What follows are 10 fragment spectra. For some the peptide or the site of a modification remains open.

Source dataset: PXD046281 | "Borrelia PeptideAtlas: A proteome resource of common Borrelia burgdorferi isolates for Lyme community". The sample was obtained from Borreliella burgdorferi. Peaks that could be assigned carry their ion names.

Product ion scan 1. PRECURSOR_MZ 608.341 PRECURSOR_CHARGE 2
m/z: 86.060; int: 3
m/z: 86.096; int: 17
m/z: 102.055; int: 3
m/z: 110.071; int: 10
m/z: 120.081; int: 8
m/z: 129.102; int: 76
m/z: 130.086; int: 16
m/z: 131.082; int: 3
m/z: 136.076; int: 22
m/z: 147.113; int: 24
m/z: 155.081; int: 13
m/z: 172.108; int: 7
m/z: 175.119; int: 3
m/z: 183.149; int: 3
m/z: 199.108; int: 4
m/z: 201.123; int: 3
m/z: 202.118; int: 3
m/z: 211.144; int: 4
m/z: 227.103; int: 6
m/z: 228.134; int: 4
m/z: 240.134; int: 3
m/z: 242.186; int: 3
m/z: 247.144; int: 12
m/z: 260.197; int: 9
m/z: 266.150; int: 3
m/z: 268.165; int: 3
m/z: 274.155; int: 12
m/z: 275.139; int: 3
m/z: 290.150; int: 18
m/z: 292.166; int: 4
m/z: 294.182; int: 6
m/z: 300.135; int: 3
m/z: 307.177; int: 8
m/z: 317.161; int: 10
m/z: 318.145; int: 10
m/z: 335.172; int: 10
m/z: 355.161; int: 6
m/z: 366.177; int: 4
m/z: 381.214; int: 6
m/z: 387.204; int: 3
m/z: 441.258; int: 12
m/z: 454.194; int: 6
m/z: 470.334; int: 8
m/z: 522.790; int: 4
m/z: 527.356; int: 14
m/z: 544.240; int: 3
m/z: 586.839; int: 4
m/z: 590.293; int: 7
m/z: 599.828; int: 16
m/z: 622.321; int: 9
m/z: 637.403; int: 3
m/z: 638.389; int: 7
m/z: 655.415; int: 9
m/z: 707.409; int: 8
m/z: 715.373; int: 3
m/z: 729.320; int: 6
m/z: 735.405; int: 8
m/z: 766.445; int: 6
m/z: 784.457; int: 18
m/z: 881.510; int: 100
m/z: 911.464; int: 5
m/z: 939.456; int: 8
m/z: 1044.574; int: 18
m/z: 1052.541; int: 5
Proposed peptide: unidentified
Neutral mass: 1214.667 Da

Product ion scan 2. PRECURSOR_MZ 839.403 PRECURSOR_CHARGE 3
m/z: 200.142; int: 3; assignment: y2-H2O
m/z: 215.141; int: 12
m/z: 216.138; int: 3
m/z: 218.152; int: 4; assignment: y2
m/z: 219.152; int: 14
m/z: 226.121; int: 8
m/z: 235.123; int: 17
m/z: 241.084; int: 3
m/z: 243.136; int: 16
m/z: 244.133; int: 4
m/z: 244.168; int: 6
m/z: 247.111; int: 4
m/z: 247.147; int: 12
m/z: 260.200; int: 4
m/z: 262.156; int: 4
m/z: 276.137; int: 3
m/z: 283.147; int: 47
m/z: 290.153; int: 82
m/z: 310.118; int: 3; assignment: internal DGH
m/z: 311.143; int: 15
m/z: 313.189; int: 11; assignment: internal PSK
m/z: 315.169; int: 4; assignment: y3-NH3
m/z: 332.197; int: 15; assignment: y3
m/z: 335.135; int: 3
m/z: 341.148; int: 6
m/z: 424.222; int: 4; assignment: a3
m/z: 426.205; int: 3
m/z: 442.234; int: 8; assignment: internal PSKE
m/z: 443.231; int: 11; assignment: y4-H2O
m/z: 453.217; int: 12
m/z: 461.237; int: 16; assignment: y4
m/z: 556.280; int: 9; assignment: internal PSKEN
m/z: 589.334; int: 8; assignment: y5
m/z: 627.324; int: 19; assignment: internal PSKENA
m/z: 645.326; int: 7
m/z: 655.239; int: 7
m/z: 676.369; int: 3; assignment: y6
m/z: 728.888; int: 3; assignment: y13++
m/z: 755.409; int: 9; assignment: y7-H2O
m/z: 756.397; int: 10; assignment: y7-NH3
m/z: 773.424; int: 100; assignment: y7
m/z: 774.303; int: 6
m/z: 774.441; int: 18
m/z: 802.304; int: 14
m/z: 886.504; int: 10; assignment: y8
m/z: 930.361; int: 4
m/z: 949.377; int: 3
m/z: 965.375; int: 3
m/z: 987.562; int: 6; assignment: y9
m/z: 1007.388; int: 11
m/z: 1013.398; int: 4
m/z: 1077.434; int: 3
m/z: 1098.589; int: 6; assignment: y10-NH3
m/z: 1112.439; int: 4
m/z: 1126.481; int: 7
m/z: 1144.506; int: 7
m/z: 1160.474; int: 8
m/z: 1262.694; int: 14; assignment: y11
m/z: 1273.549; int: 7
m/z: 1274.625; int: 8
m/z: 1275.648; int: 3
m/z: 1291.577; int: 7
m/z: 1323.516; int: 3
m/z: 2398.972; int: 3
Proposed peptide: [Acetyl]-VFYFSEEDGHFQTIPSKENAK selected as M+1 [0.99]
Calculated monoisotopic mass: 2514.1703 Da; Neutral mass: 2515.187 Da (M+1 peak)

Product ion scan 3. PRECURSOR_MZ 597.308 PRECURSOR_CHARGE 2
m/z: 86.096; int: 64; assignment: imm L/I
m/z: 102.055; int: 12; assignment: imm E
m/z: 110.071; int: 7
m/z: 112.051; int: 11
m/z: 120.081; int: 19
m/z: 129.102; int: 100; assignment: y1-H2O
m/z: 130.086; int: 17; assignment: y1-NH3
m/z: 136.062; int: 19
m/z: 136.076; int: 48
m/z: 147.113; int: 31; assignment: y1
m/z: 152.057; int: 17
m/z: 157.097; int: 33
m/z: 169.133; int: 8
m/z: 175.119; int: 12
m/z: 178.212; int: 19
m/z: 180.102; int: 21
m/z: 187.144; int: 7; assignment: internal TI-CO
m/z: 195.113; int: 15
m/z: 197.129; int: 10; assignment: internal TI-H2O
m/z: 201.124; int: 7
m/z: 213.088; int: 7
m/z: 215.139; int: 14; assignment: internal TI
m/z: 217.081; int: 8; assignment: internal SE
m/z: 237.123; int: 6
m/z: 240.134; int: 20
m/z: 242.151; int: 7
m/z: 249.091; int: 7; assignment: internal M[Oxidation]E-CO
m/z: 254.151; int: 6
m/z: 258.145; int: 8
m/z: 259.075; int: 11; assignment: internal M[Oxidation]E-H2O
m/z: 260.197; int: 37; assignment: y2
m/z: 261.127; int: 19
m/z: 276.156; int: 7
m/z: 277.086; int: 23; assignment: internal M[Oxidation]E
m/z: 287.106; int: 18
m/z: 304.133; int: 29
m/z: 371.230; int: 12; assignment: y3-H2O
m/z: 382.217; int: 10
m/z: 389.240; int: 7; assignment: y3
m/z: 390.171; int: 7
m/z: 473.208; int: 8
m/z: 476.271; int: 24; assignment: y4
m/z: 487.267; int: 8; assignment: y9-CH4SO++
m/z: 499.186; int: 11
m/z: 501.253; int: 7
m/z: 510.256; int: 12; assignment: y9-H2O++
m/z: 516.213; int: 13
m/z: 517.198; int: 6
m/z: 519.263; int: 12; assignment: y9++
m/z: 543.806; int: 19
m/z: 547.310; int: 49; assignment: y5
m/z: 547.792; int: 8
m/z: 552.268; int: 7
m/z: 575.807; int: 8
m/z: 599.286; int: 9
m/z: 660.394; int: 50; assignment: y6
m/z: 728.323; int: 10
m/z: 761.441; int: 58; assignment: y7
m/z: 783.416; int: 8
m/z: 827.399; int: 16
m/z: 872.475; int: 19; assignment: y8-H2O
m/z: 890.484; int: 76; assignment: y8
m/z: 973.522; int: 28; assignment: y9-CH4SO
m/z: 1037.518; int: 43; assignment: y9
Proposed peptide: [Acetyl]-IM[Oxidation]ETIASELK selected as M+1 [0.90]
Calculated monoisotopic mass: 1191.6057 Da; Neutral mass: 1192.601 Da (M+1 peak)

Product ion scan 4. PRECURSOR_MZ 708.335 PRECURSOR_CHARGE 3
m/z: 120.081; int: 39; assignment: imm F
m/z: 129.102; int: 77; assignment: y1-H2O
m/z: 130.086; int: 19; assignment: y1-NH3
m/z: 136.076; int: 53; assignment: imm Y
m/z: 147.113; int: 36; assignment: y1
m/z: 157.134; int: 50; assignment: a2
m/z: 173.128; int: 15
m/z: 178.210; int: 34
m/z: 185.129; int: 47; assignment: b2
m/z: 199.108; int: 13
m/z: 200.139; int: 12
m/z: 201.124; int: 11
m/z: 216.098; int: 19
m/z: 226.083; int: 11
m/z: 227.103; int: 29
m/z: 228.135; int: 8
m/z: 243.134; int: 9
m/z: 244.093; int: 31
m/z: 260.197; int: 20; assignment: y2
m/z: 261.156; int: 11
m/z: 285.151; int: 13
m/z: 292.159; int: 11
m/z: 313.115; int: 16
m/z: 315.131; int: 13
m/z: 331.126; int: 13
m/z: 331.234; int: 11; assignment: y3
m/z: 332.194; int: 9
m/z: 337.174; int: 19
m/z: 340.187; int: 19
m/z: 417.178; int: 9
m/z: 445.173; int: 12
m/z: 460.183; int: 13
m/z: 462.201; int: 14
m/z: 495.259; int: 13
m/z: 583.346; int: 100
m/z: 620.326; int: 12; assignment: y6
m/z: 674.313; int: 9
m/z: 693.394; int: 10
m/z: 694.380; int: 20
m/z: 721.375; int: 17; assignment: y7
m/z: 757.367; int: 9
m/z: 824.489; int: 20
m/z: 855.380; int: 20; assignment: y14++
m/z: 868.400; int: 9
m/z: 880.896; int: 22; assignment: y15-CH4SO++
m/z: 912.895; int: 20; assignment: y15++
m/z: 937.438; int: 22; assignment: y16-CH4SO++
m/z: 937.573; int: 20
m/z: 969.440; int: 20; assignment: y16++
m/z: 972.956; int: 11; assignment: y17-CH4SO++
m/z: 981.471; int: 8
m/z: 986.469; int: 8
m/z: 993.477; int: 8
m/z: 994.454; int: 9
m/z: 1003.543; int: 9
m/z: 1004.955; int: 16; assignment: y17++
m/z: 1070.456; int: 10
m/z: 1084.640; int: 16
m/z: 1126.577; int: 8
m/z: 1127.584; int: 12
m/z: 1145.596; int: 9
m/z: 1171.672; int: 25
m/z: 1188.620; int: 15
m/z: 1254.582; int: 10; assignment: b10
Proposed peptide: LALDMERDYFM[Oxidation]TSSDALK selected as M+1 [0.98]
Calculated monoisotopic mass: 2120.9758 Da; Neutral mass: 2121.983 Da (M+1 peak)

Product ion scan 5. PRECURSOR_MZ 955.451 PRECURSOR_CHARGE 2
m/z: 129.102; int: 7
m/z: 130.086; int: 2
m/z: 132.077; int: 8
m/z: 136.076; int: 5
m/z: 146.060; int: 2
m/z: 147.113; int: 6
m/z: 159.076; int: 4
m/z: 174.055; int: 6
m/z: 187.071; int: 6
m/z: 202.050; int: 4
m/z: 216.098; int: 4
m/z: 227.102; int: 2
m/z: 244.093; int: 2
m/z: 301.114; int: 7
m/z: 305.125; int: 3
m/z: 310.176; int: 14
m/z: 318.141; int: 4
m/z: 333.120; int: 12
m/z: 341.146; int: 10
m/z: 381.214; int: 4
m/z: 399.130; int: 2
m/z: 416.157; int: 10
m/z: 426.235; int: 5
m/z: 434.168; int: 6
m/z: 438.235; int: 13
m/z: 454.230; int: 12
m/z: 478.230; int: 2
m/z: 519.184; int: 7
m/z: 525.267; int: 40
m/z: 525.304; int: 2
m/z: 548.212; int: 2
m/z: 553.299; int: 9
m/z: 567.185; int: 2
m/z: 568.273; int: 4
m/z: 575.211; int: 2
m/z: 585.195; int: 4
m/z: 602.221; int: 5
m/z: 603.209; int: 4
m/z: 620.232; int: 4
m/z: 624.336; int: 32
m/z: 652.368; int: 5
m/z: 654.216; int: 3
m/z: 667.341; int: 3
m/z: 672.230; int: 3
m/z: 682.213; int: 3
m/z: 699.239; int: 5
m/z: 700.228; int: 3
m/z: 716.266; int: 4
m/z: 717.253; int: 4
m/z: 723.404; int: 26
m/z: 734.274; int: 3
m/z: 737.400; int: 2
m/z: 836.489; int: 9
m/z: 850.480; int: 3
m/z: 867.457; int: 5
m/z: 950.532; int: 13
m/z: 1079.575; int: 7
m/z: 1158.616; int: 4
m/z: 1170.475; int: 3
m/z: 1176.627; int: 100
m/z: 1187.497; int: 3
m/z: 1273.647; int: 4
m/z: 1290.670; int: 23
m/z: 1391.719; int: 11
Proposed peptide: no peptide assigned
Neutral mass: 1908.887 Da

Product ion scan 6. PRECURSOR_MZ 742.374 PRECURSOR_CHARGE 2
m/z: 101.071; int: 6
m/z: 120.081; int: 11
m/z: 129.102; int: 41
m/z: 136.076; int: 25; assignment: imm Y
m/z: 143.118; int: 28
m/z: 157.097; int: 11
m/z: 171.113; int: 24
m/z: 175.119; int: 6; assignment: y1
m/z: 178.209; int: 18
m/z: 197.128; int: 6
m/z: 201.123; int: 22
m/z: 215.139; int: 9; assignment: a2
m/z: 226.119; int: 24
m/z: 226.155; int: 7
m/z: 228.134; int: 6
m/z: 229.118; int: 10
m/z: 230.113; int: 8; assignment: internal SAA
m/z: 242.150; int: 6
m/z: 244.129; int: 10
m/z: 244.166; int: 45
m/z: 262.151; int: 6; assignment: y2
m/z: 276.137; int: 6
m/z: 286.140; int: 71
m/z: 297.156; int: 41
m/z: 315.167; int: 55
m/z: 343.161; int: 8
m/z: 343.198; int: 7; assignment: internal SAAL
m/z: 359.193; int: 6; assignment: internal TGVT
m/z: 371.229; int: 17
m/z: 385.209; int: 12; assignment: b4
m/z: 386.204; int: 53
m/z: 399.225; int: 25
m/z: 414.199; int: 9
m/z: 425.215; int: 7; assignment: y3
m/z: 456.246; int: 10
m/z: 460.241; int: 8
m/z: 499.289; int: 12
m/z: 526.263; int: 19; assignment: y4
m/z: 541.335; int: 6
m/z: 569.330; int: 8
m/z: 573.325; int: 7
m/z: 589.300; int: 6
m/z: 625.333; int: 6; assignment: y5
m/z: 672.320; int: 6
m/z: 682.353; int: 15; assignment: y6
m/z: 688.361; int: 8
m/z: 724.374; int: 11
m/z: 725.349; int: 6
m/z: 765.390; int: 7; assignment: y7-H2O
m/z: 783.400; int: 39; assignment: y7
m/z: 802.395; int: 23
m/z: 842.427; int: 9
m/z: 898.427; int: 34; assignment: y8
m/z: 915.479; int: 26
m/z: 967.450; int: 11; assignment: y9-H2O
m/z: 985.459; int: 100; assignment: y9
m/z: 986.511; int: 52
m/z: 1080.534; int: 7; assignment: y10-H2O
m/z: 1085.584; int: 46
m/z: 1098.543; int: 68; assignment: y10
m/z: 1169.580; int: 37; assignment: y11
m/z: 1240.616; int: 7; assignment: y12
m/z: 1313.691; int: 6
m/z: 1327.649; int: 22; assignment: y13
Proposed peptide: [Acetyl]-ISAALSDTGVTYSR selected as M+1 [0.99]
Calculated monoisotopic mass: 1481.7362 Da; Neutral mass: 1482.733 Da (M+1 peak)

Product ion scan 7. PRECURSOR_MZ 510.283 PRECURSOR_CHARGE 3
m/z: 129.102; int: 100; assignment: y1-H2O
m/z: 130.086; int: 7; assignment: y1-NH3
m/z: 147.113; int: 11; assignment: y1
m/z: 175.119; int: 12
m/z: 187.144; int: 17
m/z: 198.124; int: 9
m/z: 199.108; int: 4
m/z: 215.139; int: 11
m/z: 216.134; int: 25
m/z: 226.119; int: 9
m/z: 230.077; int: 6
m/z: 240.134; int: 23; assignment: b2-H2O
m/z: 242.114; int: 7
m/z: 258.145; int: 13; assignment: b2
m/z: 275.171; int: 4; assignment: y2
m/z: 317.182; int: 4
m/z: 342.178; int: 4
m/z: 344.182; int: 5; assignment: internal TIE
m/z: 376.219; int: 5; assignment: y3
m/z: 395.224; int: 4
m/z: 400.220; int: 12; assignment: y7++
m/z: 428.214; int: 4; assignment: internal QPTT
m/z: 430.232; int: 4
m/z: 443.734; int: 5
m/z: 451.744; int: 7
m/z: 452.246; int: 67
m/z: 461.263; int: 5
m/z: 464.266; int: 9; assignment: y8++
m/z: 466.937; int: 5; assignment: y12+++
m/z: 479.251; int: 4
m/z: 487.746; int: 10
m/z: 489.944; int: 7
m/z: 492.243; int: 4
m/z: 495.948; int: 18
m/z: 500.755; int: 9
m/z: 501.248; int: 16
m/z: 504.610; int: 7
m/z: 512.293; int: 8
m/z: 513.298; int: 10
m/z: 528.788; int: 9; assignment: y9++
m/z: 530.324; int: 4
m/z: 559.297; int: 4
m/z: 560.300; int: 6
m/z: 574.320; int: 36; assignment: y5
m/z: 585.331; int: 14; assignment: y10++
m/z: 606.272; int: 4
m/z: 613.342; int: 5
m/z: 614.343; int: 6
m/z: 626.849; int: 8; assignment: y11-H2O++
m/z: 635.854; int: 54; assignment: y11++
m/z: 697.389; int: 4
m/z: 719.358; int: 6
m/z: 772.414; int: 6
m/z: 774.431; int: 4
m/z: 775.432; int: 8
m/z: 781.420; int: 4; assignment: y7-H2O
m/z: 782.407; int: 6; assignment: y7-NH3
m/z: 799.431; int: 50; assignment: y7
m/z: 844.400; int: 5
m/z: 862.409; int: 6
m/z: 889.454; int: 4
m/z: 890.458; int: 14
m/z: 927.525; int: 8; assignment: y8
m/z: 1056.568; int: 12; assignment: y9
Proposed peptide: [Acetyl]-SKTIEKPQPTTQK selected as M+1 [0.99]
Calculated monoisotopic mass: 1526.8304 Da; Neutral mass: 1527.827 Da (M+1 peak)

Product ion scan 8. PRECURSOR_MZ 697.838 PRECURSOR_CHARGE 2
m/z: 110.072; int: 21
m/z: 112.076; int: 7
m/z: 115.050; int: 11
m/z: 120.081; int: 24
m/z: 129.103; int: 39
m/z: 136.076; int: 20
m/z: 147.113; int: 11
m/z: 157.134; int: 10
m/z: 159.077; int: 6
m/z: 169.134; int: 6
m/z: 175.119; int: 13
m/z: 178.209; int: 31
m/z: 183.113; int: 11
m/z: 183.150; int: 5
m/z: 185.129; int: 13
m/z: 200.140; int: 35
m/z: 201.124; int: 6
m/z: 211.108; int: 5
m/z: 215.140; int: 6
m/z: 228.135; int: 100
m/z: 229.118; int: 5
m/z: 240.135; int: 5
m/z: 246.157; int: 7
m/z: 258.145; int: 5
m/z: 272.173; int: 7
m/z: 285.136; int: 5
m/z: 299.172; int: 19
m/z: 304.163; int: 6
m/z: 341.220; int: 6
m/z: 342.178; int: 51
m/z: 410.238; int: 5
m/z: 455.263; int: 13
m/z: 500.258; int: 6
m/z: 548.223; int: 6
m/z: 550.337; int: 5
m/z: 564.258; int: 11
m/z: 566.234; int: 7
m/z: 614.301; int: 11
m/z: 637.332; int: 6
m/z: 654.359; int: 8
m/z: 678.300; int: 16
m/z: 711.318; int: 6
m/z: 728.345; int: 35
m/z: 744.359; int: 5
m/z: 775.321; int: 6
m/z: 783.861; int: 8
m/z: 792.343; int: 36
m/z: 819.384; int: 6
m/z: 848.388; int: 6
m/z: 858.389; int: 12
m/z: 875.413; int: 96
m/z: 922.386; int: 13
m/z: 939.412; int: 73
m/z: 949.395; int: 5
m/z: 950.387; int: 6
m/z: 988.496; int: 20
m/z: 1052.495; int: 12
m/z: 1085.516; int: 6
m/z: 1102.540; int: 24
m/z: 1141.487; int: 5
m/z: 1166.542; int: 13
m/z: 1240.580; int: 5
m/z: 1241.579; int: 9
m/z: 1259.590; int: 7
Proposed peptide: unidentified
Neutral mass: 1393.661 Da

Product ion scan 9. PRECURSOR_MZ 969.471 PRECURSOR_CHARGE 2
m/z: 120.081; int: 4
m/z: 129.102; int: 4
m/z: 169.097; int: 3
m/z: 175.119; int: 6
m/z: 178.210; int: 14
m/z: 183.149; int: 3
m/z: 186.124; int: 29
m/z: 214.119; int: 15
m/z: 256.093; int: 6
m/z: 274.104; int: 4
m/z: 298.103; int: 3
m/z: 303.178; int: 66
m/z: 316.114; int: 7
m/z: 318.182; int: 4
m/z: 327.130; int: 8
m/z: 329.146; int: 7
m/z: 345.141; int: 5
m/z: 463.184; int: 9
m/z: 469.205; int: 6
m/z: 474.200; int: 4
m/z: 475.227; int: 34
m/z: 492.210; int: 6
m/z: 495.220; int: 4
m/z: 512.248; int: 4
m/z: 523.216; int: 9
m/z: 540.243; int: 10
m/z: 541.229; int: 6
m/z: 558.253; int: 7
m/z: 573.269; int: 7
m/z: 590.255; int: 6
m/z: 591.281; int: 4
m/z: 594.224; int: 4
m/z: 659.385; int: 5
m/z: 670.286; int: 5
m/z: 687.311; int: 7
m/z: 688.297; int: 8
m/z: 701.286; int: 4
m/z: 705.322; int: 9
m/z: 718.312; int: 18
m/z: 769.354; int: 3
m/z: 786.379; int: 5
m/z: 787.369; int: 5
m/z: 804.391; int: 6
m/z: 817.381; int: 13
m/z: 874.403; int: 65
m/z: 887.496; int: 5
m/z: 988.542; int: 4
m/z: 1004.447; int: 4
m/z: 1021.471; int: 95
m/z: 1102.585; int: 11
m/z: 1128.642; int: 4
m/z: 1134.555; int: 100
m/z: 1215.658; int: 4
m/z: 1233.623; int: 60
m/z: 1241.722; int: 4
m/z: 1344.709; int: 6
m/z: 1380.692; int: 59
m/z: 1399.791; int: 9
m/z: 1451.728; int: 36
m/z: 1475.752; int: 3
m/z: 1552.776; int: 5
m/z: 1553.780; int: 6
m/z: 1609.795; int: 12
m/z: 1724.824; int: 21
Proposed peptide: unidentified
Neutral mass: 1936.927 Da

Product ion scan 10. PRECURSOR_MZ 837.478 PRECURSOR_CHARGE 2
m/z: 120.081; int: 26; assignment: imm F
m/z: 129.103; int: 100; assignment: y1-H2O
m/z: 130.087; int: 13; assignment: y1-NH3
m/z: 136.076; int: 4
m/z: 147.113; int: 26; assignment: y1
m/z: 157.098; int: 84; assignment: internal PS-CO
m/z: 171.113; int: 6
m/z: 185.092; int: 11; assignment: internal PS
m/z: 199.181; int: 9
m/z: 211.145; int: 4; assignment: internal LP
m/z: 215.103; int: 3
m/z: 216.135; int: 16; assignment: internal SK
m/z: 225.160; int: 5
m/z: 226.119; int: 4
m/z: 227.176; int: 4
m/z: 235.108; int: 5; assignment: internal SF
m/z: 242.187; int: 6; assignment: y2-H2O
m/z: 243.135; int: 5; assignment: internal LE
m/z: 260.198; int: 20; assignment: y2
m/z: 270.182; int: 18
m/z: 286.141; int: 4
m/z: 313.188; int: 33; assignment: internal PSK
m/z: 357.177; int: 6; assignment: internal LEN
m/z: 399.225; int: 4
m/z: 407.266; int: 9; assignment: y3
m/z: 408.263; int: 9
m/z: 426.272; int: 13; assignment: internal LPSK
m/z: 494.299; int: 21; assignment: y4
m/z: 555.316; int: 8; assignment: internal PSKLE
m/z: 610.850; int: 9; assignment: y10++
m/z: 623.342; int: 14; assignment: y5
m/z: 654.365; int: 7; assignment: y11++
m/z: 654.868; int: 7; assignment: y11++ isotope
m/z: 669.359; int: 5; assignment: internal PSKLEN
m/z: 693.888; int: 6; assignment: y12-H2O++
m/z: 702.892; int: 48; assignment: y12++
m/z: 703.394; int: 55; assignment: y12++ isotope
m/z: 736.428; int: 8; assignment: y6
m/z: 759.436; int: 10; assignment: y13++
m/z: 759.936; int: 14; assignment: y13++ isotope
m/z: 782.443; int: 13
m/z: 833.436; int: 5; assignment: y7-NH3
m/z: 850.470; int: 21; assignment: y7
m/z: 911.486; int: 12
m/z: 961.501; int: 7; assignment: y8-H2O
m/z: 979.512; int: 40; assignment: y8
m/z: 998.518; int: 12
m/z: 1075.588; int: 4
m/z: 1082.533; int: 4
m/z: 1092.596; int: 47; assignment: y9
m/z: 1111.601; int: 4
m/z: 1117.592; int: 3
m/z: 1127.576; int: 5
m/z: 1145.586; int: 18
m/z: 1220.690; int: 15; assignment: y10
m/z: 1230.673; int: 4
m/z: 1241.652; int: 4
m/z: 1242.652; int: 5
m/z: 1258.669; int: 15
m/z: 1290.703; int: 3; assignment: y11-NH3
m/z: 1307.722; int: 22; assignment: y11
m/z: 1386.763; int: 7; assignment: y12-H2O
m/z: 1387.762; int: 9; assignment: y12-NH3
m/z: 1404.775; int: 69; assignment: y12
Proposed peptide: [Acetyl]-ILPSKLENLESFLK selected as M+1 [0.99]
Calculated monoisotopic mass: 1671.9447 Da; Neutral mass: 1672.941 Da (M+1 peak)